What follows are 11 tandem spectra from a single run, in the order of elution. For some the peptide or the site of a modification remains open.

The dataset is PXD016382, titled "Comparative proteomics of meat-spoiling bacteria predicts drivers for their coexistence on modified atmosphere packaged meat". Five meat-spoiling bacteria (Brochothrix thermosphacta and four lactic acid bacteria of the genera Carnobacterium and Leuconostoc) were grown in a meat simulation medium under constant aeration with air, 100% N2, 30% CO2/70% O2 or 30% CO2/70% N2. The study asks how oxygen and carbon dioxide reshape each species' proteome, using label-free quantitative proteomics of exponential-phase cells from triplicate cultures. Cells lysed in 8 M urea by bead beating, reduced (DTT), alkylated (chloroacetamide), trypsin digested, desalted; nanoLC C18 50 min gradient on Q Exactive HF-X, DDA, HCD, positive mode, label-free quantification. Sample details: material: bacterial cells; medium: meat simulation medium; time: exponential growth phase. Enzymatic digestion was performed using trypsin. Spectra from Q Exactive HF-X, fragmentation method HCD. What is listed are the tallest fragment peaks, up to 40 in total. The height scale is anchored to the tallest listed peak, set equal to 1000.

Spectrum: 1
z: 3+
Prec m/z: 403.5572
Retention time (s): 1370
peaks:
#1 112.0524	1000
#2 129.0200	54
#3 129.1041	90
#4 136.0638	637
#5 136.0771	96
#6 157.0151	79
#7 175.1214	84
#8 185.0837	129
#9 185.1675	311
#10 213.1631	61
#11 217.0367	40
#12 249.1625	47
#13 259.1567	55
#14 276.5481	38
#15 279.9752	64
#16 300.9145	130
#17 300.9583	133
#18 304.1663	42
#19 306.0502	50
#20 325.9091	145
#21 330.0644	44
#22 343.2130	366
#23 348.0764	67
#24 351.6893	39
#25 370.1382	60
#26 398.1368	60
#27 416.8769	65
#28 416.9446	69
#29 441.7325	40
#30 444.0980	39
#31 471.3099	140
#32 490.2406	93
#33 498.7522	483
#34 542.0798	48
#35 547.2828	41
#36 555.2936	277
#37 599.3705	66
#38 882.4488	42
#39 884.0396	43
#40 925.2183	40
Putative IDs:
1. VLND(-h2o)DAQKPAR (low, 50%)
2. VLNDD(-h2o)AQKPAR (low, 40%)
Interpreted peaks (top candidate): 175.12 = y1, 185.17 = a2, 213.16 = b2, 343.21 = y3, 398.14 = ND(-h2o)DA internal, 441.73 = y8^2, 471.31 = y4, 490.24 = y9-NH3^2, 498.75 = y9^2, 555.29 = y10^2, 599.37 = y5, 882.45 = y8

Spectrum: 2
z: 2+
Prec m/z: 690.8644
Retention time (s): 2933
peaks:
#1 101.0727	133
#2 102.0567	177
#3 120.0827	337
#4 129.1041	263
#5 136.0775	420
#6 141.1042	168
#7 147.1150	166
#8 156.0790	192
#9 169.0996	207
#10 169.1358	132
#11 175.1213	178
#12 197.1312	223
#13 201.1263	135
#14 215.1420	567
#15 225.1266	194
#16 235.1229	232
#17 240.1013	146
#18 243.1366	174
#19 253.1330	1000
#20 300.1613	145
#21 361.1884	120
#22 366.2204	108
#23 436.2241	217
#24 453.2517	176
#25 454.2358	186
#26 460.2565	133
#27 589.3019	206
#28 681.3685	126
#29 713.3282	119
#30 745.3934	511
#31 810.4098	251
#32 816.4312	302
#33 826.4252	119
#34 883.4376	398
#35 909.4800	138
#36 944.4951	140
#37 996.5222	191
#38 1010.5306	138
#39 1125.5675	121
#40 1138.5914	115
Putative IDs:
1. ELGATVEEVSLPH (very high, 99%)
Interpreted peaks: 102.06 = a1, 156.08 = y1, 201.13 = TV internal, 215.14 = a2, 225.13 = b2-H2O, 235.12 = y2-H2O, 243.14 = b2, 253.13 = y2, 300.16 = b3, 366.22 = y3, 453.25 = y4, 454.24 = b5-H2O, 681.37 = y6, 810.41 = y7, 909.48 = y8, 1010.53 = y9, 1138.59 = y11

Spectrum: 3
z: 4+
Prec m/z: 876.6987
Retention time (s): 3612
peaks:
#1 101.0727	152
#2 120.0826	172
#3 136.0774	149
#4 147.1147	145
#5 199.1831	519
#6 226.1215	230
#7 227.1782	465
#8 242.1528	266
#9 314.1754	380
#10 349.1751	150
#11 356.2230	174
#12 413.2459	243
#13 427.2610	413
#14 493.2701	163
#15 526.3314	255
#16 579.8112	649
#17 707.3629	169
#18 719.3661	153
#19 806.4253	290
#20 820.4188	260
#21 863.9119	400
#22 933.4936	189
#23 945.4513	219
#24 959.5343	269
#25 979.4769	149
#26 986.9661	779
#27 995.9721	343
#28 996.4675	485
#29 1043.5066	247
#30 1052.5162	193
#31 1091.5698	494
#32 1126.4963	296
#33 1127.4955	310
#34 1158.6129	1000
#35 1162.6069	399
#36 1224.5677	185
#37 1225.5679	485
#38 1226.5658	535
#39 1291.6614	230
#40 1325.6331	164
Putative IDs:
1. FFSDHWLVHNTNLDYTILQPGALTEDLGTGK as its M+1 isotope (high, 85%)
Interpreted peaks: 101.07 = Q immonium, 120.08 = F immonium, 136.08 = Y immonium, 147.11 = y1, 226.12 = PGA internal, 242.15 = GAL internal, 579.81 = y12^2, 719.37 = y7, 820.42 = y8, 863.91 = b14^2, 933.49 = y9, 945.45 = b15^2, 986.97 = b16-H2O^2, 995.97 = b16^2, 996.47 = b16^2 isotope, 1043.51 = b17-H2O^2, 1052.52 = b17^2, 1158.61 = y12

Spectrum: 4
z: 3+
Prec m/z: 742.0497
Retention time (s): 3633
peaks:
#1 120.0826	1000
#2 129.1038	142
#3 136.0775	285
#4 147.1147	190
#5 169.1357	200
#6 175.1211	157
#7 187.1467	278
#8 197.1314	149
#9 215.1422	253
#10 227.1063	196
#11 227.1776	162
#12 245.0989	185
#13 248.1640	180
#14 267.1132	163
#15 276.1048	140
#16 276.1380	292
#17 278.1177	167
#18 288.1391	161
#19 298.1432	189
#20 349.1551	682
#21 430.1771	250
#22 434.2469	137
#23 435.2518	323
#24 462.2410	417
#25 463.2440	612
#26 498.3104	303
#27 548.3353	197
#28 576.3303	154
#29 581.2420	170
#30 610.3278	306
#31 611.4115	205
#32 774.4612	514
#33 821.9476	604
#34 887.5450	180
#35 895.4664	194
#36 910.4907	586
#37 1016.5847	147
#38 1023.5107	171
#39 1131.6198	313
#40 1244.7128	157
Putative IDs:
1. ASFQM(ox)PEATLDEIYIHLTK as its M+1 isotope (very high, 99%)
Interpreted peaks: 120.08 = F immonium, 129.10 = y1-H2O, 136.08 = Y immonium, 147.11 = y1, 248.16 = y2, 288.14 = b3-H2O, 298.14 = PEA internal, 498.31 = y4, 581.24 = b5, 774.46 = y6, 821.95 = y14^2, 887.55 = y7, 895.47 = y15^2, 1016.58 = y8, 1131.62 = y9, 1244.71 = y10

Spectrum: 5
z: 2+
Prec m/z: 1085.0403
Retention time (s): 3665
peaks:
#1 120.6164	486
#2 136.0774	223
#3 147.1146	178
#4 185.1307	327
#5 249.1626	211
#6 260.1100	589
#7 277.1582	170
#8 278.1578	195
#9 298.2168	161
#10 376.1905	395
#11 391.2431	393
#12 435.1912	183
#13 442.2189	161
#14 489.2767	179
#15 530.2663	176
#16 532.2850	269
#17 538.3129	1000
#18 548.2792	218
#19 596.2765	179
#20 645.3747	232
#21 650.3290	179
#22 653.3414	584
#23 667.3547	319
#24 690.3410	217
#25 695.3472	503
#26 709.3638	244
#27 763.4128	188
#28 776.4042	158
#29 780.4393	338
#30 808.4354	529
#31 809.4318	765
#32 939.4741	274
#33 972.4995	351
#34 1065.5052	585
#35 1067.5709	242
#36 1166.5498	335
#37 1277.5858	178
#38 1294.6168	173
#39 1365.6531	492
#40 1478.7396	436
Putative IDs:
1. MQMSLVIAQTPVFDEMAEK as its M+1 isotope (high, 90%)
Interpreted peaks: 147.11 = y1, 260.11 = b2, 690.34 = b6, 1065.51 = y9, 1166.55 = y10, 1277.59 = y11-NH3, 1294.62 = y11, 1365.65 = y12, 1478.74 = y13

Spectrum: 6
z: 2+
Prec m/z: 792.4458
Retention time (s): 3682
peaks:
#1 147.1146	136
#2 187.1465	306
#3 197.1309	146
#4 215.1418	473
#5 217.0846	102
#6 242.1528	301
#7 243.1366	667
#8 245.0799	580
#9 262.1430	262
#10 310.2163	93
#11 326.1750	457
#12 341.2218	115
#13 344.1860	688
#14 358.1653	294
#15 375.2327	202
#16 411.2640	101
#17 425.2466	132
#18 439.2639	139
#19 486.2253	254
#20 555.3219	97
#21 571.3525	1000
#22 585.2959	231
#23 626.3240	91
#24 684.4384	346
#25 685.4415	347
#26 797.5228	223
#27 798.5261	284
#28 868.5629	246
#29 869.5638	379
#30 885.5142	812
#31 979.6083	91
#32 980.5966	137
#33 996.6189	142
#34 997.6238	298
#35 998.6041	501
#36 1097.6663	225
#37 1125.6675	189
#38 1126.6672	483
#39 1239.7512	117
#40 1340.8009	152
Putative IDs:
1. DELQVLPNLSDVIK as its M+1 isotope (high, 90%)
Interpreted peaks: 147.11 = y1, 217.08 = a2, 245.08 = b2, 310.22 = VLP internal, 341.22 = LQV internal, 358.17 = b3, 486.23 = b4, 585.30 = b5, 626.32 = PNLSDV internal, 885.51 = y8, 980.60 = y9-H2O, 998.60 = y9, 1097.67 = y10

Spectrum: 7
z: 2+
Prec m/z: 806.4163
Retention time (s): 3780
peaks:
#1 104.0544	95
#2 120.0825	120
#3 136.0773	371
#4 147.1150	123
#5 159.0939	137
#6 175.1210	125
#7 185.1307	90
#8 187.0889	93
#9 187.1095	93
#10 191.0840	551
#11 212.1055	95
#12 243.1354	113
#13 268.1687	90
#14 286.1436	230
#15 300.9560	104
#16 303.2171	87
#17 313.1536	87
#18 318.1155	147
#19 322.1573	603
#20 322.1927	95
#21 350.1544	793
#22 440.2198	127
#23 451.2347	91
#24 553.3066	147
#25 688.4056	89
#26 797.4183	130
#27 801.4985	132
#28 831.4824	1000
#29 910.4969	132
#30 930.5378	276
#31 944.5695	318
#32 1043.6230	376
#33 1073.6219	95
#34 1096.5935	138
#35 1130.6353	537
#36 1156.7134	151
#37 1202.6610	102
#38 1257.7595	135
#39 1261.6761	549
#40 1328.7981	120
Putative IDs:
1. YWMGELPVAIEFR as its M+1 isotope (very high, 99%)
Interpreted peaks: 104.05 = M immonium, 120.08 = F immonium, 136.08 = Y immonium, 159.09 = W immonium, 175.12 = y1, 185.13 = AI internal, 243.14 = EL internal, 268.17 = PVA internal, 318.12 = MGE internal, 322.16 = a2, 322.19 = y2, 350.15 = b2, 451.23 = y3, 831.48 = y7, 944.57 = y8, 1073.62 = y9, 1130.64 = y10, 1261.68 = y11

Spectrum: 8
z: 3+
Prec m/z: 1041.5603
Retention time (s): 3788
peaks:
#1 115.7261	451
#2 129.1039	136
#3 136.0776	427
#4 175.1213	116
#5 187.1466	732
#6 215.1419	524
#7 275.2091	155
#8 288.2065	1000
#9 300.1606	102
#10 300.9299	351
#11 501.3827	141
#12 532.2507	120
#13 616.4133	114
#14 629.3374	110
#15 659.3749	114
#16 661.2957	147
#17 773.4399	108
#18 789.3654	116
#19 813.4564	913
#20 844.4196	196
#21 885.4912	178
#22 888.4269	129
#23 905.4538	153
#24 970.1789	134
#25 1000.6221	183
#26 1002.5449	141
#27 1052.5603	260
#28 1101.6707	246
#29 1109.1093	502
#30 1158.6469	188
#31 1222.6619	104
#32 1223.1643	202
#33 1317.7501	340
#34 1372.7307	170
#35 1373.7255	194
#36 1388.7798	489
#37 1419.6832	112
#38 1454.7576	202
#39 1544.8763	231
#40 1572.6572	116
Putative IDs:
1. TLYGNEQVLTNC(cam)ALGVASETGEVVDLIKK as its M+1 isotope (very high, 98%)
Interpreted peaks: 129.10 = y1-H2O, 136.08 = Y immonium, 187.15 = a2, 215.14 = b2, 275.21 = y2, 501.38 = y4, 532.25 = b5-NH3, 616.41 = y5, 659.37 = y12^2, 661.30 = b6-NH3, 789.37 = b7-NH3, 888.43 = b8-NH3, 905.45 = b8, 1000.62 = y9, 1052.56 = y20^2, 1101.67 = y10, 1109.11 = y21^2, 1158.65 = y22^2, 1222.66 = y23^2, 1223.16 = y23^2 isotope, 1317.75 = y12, 1372.73 = y26^2, 1388.78 = y13, 1544.88 = y15

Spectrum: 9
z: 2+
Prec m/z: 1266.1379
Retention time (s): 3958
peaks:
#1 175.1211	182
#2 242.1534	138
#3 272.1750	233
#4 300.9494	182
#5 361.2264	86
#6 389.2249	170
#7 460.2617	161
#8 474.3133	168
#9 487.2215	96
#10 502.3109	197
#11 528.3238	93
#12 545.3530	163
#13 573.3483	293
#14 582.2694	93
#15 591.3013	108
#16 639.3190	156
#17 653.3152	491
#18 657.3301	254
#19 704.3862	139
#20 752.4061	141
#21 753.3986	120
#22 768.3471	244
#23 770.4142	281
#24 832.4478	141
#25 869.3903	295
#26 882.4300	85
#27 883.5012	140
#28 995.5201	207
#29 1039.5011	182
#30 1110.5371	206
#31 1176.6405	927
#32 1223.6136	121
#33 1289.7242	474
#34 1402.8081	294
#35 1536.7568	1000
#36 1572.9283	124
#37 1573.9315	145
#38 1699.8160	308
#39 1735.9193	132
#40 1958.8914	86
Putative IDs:
1. AGLFLAMQYPSEIAGITN(deam)AEFMR (very high, 99%)
Interpreted peaks: 175.12 = y1, 242.15 = b3, 361.23 = a4, 389.22 = b4, 474.31 = a5, 502.31 = b5, 545.35 = a6, 573.35 = b6, 582.27 = y4, 653.32 = y5, 704.39 = b7, 768.35 = y6, 832.45 = b8, 869.39 = y7, 995.52 = b9, 1039.50 = y9, 1110.54 = y10, 1223.61 = y11, 1536.76 = y14, 1699.82 = y15, 1958.89 = y17

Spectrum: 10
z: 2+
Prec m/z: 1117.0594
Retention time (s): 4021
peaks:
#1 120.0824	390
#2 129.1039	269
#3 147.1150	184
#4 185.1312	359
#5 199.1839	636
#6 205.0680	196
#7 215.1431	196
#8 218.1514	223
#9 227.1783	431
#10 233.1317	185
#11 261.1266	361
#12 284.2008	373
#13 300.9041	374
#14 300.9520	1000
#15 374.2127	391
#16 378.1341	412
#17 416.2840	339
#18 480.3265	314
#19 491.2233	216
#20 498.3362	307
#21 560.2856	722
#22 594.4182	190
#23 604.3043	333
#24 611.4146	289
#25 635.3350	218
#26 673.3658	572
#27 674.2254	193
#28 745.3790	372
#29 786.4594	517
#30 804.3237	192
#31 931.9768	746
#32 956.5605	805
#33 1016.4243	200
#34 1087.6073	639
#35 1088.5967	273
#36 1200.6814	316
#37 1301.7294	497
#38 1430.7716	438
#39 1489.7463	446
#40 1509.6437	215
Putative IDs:
1. MADQEN(deam)LETIMGLIINGGNAK (moderate, 65%)
2. MADQ(deam)ENLETIMGLIINGGNAK (very low, 20%)
Interpreted peaks (top candidate): 129.10 = y1-H2O, 147.12 = y1, 218.15 = y2, 284.20 = GLI internal, 560.29 = y6, 673.37 = y7, 786.46 = y8, 956.56 = y10, 1087.61 = y11, 1200.68 = y12, 1301.73 = y13, 1430.77 = y14

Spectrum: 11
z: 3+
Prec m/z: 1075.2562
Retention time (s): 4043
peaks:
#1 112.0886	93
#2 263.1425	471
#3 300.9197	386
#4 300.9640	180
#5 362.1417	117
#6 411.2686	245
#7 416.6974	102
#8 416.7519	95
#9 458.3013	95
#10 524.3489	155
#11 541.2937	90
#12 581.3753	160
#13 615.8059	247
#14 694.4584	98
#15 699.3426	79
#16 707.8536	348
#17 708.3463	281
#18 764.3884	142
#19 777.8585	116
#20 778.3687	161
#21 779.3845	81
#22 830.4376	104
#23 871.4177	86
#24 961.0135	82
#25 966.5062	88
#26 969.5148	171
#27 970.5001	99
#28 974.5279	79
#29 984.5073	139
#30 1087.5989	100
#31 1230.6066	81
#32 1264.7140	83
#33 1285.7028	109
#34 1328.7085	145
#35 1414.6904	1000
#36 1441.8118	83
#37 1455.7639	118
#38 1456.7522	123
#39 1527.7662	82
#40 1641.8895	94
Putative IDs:
1. SGATSLAELTALGLPSILIPSPYVTNDHQTR as its M+1 isotope (low, 60%)
Interpreted peaks: 112.09 = R-NH3 immonium, 411.27 = LPSI internal, 524.35 = PSILI internal, 541.29 = y4, 615.81 = y10^2, 699.34 = b8-H2O, 707.85 = y12^2, 764.39 = y13^2, 830.44 = b9, 871.42 = y7, 961.01 = y17-NH3^2, 969.51 = y17^2, 970.50 = y8, 984.51 = b11-H2O, 1230.61 = y10, 1285.70 = b14, 1414.69 = y12, 1527.77 = y13